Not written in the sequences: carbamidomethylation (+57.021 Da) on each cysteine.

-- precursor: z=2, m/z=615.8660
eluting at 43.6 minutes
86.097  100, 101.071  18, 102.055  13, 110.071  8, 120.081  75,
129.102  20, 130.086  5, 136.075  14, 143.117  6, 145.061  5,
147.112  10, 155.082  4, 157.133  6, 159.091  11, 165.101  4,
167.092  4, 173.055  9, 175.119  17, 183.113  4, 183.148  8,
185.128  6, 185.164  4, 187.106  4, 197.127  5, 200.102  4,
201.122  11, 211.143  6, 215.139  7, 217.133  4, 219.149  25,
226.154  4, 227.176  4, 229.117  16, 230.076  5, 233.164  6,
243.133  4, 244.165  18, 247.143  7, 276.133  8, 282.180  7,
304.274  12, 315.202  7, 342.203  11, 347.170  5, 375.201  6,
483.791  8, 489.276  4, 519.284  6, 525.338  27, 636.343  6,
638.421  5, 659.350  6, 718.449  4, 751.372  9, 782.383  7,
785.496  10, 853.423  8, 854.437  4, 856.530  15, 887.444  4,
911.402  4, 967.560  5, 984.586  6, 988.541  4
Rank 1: VFQAFLPLAPK, probability 0.99
Modified residues: none | Precursor error: +0.2 ppm | Matched intensity: 61% | Backbone bonds with an ion: 8 of 10 | Organism: Toxoplasma gondii
Assigned peaks:
86.097 imm(L/I)
101.071 imm(Q)
120.081 imm(F)
129.102 y1-18
130.086 y1-17
147.112 y1
157.133 internal-LA-28
183.148 internal-LP-28
185.128 internal-LA
200.102 internal-QA
211.143 internal-LP
219.149 a2
226.154 y2-18
244.165 y2
247.143 b2
276.133 internal-FQ
282.180 internal-PLA
315.202 y3
347.170 internal-FQA
375.201 b3
525.338 y5
638.421 y6
785.496 y7
856.530 y8
967.560 y9-17
984.586 y9

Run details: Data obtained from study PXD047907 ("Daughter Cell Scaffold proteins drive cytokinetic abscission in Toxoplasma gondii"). The sample is from Toxoplasma gondii GT1. Tachyzoite lysates immunoprecipitated with anti-HA (Protein A beads); inputs urea/trypsin digested, IPs digested with iST kit (Trypsin/LysC); nanoLC C18 90 min gradient on Q Exactive HF, DDA top20 HCD. Sample details: material: tachyzoites. Proteins were digested with trypsin.